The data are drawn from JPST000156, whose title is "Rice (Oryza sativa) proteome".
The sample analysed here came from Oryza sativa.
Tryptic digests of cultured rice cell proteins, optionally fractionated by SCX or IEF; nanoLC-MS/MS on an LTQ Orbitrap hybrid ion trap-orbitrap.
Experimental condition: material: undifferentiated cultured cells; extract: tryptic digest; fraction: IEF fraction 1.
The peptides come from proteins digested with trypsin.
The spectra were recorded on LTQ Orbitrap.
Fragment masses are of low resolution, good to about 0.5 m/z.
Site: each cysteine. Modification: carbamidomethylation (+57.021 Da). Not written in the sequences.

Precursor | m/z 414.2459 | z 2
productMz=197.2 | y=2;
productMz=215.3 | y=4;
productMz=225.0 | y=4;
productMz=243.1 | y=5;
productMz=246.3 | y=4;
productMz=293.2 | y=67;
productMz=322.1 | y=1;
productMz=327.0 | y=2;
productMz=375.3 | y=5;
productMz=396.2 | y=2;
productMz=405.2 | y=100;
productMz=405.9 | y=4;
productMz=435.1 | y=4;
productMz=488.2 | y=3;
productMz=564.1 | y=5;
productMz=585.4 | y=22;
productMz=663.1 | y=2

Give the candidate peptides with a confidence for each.
EIPIEVK
Est. probability: 99%
Not ruled out: none found

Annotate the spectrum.
215.3 = a2, 225.0 = b2-H2O, 243.1 = b2, 246.3 = y2, 293.2 = y5++, 322.1 = b3-H2O, 375.3 = y3, 405.2 = precursor-H2O++, 488.2 = y4, 585.4 = y5